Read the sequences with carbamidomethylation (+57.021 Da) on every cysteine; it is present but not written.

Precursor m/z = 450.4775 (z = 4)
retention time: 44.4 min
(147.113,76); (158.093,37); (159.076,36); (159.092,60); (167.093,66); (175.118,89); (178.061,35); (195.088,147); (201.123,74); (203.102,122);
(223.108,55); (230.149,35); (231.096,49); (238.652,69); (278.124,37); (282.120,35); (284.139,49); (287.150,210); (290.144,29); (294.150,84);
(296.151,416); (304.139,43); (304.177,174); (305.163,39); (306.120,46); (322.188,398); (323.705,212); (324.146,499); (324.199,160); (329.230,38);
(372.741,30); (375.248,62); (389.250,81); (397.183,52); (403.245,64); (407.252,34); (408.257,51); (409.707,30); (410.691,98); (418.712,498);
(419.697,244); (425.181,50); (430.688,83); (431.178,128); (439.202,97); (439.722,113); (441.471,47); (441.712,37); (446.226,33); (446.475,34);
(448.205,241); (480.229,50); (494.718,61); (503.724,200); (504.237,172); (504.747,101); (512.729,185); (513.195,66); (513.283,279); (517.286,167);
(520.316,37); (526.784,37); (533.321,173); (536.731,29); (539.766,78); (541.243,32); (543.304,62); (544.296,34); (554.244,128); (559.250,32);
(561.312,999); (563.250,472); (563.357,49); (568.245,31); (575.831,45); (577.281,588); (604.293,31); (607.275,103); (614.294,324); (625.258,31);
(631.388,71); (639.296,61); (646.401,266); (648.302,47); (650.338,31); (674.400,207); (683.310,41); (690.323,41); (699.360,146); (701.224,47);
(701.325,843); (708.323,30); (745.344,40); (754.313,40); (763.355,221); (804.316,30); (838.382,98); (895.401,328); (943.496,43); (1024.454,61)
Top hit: FRVTGLTEGHSYEFR
Conf.: almost certain, 99%
Modified residues: none
Calculated monoisotopic mass: 1797.8798 Da
Bonds covered: 12 of 14
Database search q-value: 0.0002
Source protein: Titin (Ttn, A2ASS6)
Organism: Mus musculus
Measured neutral mass: 1797.881 Da
Annotation:
m/z 561.312: b5
m/z 701.325: y5
m/z 563.250: y9^2+
m/z 322.188: y2
m/z 895.401: y7
m/z 614.294: y4
m/z 646.401: a6
m/z 419.697: y6^2+
m/z 448.205: y7^2+
m/z 287.150: b2-17
m/z 674.400: b6
m/z 503.724: y8-18^2+
m/z 512.729: y8^2+
m/z 304.177: b2
m/z 533.321: a5
m/z 195.088: internal-GH
m/z 554.244: y9-18^2+
m/z 203.102: internal-TE-28
m/z 410.691: y6-18^2+
m/z 838.382: y6
m/z 439.202: y7-18^2+
m/z 175.118: y1
m/z 201.123: internal-VT
m/z 167.093: internal-GH-28
m/z 403.245: b3
m/z 543.304: b5-18
m/z 375.248: a3
m/z 639.296: y11-18^2+
m/z 1024.454: y8
m/z 425.181: internal-TEGH
m/z 231.096: internal-TE
m/z 648.302: y11^2+
m/z 943.496: b9-18
m/z 690.323: y12-17^2+
m/z 683.310: y5-18
m/z 305.163: y2-17
m/z 158.093: y1-17
m/z 159.076: internal-TG
m/z 282.120: internal-GHS
m/z 446.475: precursor-17^4+ M+1
m/z 544.296: b5-17
m/z 446.226: precursor-17^4+

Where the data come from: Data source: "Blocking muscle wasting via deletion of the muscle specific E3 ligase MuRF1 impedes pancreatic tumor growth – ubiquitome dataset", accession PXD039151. The sample is from Mus musculus. The sample: material: tibialis anterior muscle (pooled); extract: diGly (K-ε-GG) ubiquitin remnant peptide enrichment. Digestion: trypsin. The fragmentation method was HCD, and the measurements were made on Orbitrap Fusion Lumos.